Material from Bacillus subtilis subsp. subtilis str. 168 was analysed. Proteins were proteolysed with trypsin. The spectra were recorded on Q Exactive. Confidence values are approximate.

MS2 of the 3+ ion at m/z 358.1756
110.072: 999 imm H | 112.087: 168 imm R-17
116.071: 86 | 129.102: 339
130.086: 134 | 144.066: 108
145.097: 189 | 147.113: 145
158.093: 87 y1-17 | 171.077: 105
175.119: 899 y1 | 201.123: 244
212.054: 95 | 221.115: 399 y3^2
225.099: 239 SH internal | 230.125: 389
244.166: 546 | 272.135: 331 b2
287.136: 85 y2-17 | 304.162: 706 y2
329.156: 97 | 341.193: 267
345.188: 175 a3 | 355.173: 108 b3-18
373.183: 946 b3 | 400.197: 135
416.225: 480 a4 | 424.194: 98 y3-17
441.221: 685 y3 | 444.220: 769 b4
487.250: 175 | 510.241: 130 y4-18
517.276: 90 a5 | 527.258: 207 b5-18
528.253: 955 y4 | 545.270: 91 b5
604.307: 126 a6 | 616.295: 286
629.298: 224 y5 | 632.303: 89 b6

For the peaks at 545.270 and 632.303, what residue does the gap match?
With a residue mass of 87.032, serine (S) matches the gap of 87.033.

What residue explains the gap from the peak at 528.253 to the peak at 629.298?
Here the gap is 101.045, a match for threonine (T) with its residue mass of 101.048.

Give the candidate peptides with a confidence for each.
1. RDTATSHER 99%

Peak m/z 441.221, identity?
The peak at m/z 441.221 is the ion y3, which here means the last 3 residues (HER), charge 1+.

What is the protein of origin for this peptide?
ATP-dependent 6-phosphofructokinase (pfkA, O34529), residues 154 to 162.

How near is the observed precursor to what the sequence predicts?
The error is -0.7 ppm relative to the theoretical m/z of 358.1759.